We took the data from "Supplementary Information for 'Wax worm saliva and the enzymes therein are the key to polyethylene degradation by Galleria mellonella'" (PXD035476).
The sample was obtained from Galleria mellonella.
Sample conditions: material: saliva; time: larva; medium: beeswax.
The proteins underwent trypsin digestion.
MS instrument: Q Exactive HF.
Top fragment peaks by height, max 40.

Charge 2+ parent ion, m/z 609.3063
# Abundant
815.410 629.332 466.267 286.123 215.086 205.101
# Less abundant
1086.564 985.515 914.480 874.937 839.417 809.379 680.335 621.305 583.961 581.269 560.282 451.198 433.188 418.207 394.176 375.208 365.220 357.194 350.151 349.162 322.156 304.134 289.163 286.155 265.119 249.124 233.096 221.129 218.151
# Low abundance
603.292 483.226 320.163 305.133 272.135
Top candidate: MTAVWYTFAK, almost certain, 99%
Modified residues: none
Formula: C59H84N12O14S
Theoretical neutral mass: 1216.5951 Da
Explained intensity: 78%
Bonds covered: 8 of 9
Protein match: Carboxylic ester hydrolase (LOC113509382, A0ABM3MDG1)
Protein's organism: Galleria mellonella
Annotated peaks:
m/z 218.15: y2
m/z 365.22: y3
m/z 466.27: y4
m/z 629.33: y5
m/z 815.41: y6
m/z 914.48: y7
m/z 985.52: y8
m/z 1086.56: y9
m/z 233.10: b2
m/z 304.13: b3
m/z 215.09: b2-H2O
m/z 286.12: b3-H2O
m/z 205.10: a2
m/z 221.13: internal-TF-CO
m/z 249.12: internal-TF
m/z 265.12: internal-YT
m/z 286.16: internal-VW
m/z 320.16: internal-TFA
m/z 322.16: internal-WY-CO
m/z 350.15: internal-WY
m/z 357.19: internal-AVW
m/z 433.19: internal-WYT-H2O
m/z 451.20: internal-WYT
m/z 483.23: internal-YTFA